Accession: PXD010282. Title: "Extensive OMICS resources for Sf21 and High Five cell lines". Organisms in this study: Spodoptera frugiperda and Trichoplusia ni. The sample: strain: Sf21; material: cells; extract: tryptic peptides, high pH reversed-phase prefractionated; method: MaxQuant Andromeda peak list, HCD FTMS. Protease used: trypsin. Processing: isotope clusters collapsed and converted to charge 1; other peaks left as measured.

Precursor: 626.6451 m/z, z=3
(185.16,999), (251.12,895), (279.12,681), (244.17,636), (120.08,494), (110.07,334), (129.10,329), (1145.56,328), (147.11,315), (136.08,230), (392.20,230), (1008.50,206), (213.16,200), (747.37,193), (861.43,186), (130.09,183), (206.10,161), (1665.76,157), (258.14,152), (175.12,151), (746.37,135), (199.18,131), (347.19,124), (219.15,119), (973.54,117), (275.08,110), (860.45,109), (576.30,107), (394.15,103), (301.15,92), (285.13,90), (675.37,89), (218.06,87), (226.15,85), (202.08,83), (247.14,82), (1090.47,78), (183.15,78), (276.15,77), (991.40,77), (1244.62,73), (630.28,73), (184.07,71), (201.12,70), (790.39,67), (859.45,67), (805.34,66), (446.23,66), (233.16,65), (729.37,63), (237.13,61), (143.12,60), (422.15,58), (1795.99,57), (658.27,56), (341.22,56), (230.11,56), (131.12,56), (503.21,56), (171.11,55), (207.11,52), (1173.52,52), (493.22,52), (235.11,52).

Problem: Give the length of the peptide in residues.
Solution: It contains 17 residues.

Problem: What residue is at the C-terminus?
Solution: The residue is lysine (K).

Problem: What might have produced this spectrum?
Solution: LVGC[+57.0215]GFVHFADVTQAEK
Conf.: confident, 99%

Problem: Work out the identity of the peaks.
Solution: immonium H 110.07 | immonium F 120.08 | y1-18 129.10 | y1-17 130.09 | y1 147.11 | a2 185.16 | b2 213.16 | y2-18 258.14 | int. GC[+57.0215]G 275.08 | y2 276.15 | int. TQA 301.15 | y3 347.19 | int. GC[+57.0215]GF 422.15 | y5 576.30 | y6 675.37 | y7 790.39 | y8 861.43 | y9 1008.50 | y10 1145.56 | y11 1244.62 | y15 1665.76

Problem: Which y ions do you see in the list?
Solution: y1, y2, y3, y5, y6, y7, y8, y9, y10, y11 and y15.

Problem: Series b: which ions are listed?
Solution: b2.

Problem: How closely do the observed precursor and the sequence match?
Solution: The calculated m/z comes out at 626.6453, for an error of -0.4 ppm.